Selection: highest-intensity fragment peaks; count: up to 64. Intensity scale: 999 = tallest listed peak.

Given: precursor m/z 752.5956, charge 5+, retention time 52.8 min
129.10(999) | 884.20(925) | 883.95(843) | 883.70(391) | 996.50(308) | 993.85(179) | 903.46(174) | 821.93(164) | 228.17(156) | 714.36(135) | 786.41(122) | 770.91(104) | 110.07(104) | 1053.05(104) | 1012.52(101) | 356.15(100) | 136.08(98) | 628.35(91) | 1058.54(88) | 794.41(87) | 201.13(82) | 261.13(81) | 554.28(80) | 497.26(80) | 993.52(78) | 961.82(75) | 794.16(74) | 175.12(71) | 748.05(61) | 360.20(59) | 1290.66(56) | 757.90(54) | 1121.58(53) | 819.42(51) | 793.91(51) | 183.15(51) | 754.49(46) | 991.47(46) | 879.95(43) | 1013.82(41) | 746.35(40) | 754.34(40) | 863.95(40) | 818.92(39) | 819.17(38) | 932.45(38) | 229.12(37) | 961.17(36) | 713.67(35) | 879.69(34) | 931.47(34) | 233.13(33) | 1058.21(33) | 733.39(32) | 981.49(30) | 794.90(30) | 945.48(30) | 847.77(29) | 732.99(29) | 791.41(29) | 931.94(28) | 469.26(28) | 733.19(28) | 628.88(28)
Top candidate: VKPYVHGPPQDLSVHLWYAGPMERAGAESILANR
Assignment confidence: probable, 90%
Modified residues: none; Elemental formula: C170H260N48O47S; Precursor mass error: +7.0 ppm; Share of listed intensity explained: 31%; Backbone bonds with an ion: 16 of 33; Protein's organism: Homo sapiens; Residues the ladder does not order: V1-K2, P3-V5, P9-D11, L12-V14, P21-S29, A32-N33
Fragment ions:
129.10(999) "unassigned" | 884.20(925) "unassigned" | 883.95(843) "unassigned" | 883.70(391) "unassigned" | 996.50(308) "y18²⁺" | 993.85(179) "y27³⁺+i" | 903.46(174) "y17²⁺" | 821.93(164) "y16²⁺" | 228.17(156) "b2" | 714.36(135) "unassigned" | 786.41(122) "y15²⁺" | 770.91(104) "unassigned" | 110.07(104) "imm(H)" | 1053.05(104) "y19²⁺" | 1012.52(101) "y28³⁺" | 356.15(100) "unassigned" | 136.08(98) "imm(Y)" | 628.35(91) "unassigned" | 1058.54(88) "b29³⁺" | 794.41(87) "unassigned" | 201.13(82) "unassigned" | 261.13(81) "unassigned" | 554.28(80) "int(PYVHG)" | 497.26(80) "int(PYVH)" | 993.52(78) "y27³⁺" | 961.82(75) "unassigned" | 794.16(74) "unassigned" | 175.12(71) "y1" | 748.05(61) "y20³⁺" | 360.20(59) "y3" | 1290.66(56) "unassigned" | 757.90(54) "y14²⁺" | 1121.58(53) "y20²⁺" | 819.42(51) "b15-NH3²⁺" | 793.91(51) "unassigned" | 183.15(51) "unassigned" | 754.49(46) "unassigned" | 991.47(46) "unassigned" | 879.95(43) "unassigned" | 1013.82(41) "unassigned" | 746.35(40) "unassigned" | 754.34(40) "unassigned" | 863.95(40) "unassigned" | 818.92(39) "unassigned" | 819.17(38) "unassigned" | 932.45(38) "unassigned" | 229.12(37) "unassigned" | 961.17(36) "y26³⁺" | 713.67(35) "unassigned" | 879.69(34) "unassigned" | 931.47(34) "unassigned" | 233.13(33) "unassigned" | 1058.21(33) "y29³⁺" | 733.39(32) "unassigned" | 981.49(30) "unassigned" | 794.90(30) "unassigned" | 945.48(30) "unassigned" | 847.77(29) "y23³⁺" | 732.99(29) "unassigned" | 791.41(29) "unassigned" | 931.94(28) "unassigned" | 469.26(28) "unassigned" | 733.19(28) "unassigned" | 628.88(28) "unassigned"

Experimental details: The sample was taken from Homo sapiens. The proteins underwent trypsin digestion. The spectra were recorded with HCD fragmentation.